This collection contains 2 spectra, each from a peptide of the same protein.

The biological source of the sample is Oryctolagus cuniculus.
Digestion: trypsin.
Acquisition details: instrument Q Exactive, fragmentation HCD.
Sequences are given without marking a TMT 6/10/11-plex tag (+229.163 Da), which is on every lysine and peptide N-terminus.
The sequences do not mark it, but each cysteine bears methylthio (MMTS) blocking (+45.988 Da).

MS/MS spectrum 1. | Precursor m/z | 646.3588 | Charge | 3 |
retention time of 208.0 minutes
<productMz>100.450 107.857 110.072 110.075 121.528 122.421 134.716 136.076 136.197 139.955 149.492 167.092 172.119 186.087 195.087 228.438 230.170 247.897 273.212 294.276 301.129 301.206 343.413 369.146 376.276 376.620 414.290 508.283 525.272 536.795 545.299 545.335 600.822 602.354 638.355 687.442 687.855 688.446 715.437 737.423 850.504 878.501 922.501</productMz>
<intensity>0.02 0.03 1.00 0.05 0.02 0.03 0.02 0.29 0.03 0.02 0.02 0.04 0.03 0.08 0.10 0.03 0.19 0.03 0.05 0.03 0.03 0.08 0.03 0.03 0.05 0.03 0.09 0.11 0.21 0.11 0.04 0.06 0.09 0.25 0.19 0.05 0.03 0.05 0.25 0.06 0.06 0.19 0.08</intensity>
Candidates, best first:
- ALMGLYHGQVLCK (firm, 99%)
Annotated peaks:
| m/z | ion |
|---|---|
| 376.276 | y1 |
| 525.272 | y2 |
| 638.355 | y3 |
| 737.423 | y4 |
| 922.501 | y6 |
| 301.206 | b1 |
| 414.290 | b2 |
| 545.335 | b3 |
| 602.354 | b4 |
| 715.437 | b5 |
| 878.501 | b6 |
| 508.283 | b7(2+) |
| 536.795 | b8(2+) |
| 600.822 | b9(2+) |
| 273.212 | a1 |
| 687.442 | a5 |
| 850.504 | a6 |
| 167.092 | internal HG-28 |
| 186.087 | internal GQ |
| 195.087 | internal HG |
| 301.129 | internal YH |
| 110.072 | imm. H |
| 136.076 | imm. Y |
| 230.170 | cleaved tag |

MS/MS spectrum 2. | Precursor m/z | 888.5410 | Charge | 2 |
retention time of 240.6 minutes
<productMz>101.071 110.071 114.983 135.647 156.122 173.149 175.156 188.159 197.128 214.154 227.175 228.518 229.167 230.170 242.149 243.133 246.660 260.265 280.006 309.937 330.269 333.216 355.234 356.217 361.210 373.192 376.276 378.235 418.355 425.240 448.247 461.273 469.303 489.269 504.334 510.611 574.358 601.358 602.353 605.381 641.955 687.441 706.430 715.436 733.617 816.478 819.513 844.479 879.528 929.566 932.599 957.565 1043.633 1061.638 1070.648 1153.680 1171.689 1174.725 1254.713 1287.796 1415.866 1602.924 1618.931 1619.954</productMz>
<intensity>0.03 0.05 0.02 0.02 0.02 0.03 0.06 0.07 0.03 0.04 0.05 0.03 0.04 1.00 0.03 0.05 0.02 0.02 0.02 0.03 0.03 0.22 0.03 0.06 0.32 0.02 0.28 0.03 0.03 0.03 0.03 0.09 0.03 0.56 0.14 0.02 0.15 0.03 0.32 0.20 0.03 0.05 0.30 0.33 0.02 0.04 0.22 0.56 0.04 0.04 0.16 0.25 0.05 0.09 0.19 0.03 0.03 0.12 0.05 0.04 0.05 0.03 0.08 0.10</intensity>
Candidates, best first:
- MQLLEIITTQK (firm, 99%)
Annotated peaks:
| m/z | ion |
|---|---|
| 376.276 | y1 |
| 504.334 | y2 |
| 605.381 | y3 |
| 706.430 | y4 |
| 819.513 | y5 |
| 932.599 | y6 |
| 1061.638 | y7 |
| 1174.725 | y8 |
| 1287.796 | y9 |
| 1415.866 | y10 |
| 361.210 | b1 |
| 489.269 | b2 |
| 602.353 | b3 |
| 715.436 | b4 |
| 844.479 | b5 |
| 957.565 | b6 |
| 1070.648 | b7 |
| 1171.689 | b8 |
| 1043.633 | y7-18 |
| 1153.680 | b8-18 |
| 333.216 | a1 |
| 461.273 | a2 |
| 574.358 | a3 |
| 687.441 | a4 |
| 929.566 | a6 |
| 879.528 | parent-18(2+) |
| 214.154 | internal QL-28 |
| 227.175 | internal LL |
| 242.149 | internal QL |
| 243.133 | internal LE |
| 355.234 | internal QLL |
| 356.217 | internal LLE |
| 469.303 | internal LLEI |
| 101.071 | imm. Q |
| 230.170 | cleaved tag |

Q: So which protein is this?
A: Trifunctional enzyme subunit alpha, mitochondrial (HADHA, G1SXX5).

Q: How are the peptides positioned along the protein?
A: ALMGLYHGQVLCK (338-350), MQLLEIITTQK (506-516).

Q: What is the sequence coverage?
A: 24 of the 797 residues, or 3%.